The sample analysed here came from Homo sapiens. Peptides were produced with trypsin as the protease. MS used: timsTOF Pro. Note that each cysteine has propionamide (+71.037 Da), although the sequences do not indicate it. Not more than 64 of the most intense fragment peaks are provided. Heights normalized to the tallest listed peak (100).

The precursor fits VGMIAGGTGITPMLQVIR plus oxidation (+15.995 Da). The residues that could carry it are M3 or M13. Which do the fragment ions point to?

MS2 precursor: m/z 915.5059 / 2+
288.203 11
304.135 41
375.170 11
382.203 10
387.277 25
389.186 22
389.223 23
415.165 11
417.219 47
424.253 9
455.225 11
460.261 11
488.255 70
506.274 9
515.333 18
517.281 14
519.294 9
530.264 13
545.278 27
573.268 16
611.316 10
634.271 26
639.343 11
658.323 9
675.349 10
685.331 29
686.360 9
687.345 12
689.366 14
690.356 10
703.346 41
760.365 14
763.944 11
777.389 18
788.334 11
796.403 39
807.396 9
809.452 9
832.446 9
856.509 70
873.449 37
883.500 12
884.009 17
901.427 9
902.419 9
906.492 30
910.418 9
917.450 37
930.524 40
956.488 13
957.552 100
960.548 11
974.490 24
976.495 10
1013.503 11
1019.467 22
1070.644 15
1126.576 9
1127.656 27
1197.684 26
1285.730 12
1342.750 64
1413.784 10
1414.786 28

The site is M3, that is, VGM(ox)IAGGTGITPMLQVIR. M3 accounts for b5 at 488.255, y7 at 856.509 and y8 at 957.552, which M13 cannot do.

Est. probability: 0.99
Annotation: 288.203 is y2 +IR | 387.277 is y3 +V | 515.333 is y4 +Q | 856.509 is y7 +PML | 957.552 is y8 +T | 1070.644 is y9 +I | 1127.656 is y10 +G | 1285.730 is y12 +GT | 1342.750 is y13 +G | 1413.784 is y14 +A | 763.944 is y15²⁺ +I | 304.135 is b3 +VGM(ox) | 417.219 is b4 +I | 488.255 is b5 +A | 545.278 is b6 +G | 703.346 is b8 +GT | 760.365 is b9 +G | 873.449 is b10 +I | 974.490 is b11 +T | 424.253 is b5-CH4SO | 639.343 is b8-CH4SO | 685.331 is b8-H2O | 809.452 is b10-CH4SO | 956.488 is b11-H2O | 389.223 is a4 | 460.261 is a5 | 517.281 is a6 | 675.349 is a8 | 883.500 is p-CH4SO²⁺ | 906.492 is p-H2O²⁺ | 389.186 is int GM(ox)IA | 884.009 is p-CH4SO²⁺ M+1